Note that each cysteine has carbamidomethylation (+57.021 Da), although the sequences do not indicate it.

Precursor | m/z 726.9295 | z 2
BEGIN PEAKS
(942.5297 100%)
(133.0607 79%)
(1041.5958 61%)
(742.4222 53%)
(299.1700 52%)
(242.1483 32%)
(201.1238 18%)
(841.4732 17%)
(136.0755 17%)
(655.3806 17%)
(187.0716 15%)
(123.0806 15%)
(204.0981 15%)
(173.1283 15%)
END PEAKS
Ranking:
#1 LQGLVTVSPAAGALR | 99%
Mods: none
Formula: C64H113N19O19
Monoisotopic mass: 1451.8460 Da
Precursor mass error: -1.1 ppm
Bonds covered: 7 of 14
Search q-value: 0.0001
Ions assigned: y7 = 655.3806; y8 = 742.4222; y9 = 841.4732; y10 = 942.5297; y11 = 1041.5958; b2 = 242.1483; b3 = 299.1700; VT-CO internal = 173.1283; VT internal = 201.1238

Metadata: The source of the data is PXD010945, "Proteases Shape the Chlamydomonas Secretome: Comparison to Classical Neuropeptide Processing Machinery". The origin of the sample is Chlamydomonas reinhardtii. Digestion enzyme: trypsin. The instrument in this experiment was Orbitrap Fusion.